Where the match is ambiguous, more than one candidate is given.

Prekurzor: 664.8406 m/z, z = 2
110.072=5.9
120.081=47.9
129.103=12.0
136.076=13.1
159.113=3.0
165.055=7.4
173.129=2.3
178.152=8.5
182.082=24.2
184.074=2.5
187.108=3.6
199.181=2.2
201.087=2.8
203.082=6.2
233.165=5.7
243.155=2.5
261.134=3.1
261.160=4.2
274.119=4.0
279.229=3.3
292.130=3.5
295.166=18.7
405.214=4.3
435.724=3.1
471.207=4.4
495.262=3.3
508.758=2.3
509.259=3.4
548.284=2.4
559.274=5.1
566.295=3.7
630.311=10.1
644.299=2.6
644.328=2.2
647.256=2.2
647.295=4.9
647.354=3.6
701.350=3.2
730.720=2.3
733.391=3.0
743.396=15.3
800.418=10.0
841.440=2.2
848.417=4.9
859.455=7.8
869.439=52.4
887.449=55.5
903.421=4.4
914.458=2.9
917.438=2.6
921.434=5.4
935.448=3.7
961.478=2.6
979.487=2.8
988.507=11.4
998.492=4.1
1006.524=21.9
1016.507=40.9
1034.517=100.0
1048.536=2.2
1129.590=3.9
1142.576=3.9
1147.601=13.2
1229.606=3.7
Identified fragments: y1+ = 182.082; y2+ = 295.166; y10+ = 1142.576; y11+ = 1229.606; b2+ = 187.108; b5+ = 559.274; b6+ = 630.311; b7+ = 743.396; b8+ = 800.418; b9+ = 887.449; b10+ = 1034.517; b11+ = 1147.601; b9-H2O+ = 869.439; b10-H2O+ = 1016.507; b10-H2O++ = 508.758; b11-H2O+ = 1129.590; a2+ = 159.113; a9+ = 859.455; a10+ = 1006.524; EA internal = 201.087; FI-CO internal = 233.165; FI internal = 261.160; GSF-H2O internal = 274.119; GSF internal = 292.130; LGSF internal = 405.214; F immonium = 120.081; Y immonium = 136.076
Best hit: VSDKEALGSFIY
Estimated probability: 0.99
Runners-up: none in contention
PTMs: none
Formula: C61H93N13O20
Monoisotopic mass: 1327.6660 Da
Organism: Homo sapiens
Observed mass: 1327.667 Da
Residues whose order the peaks leave open: D3-E5

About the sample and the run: The sample analysed here came from Homo sapiens. Experimental condition: strain: HCT116; material: colon cancer cells. The peptides went into the measurement without being digested by a protease. Data were collected on Orbitrap Fusion Lumos.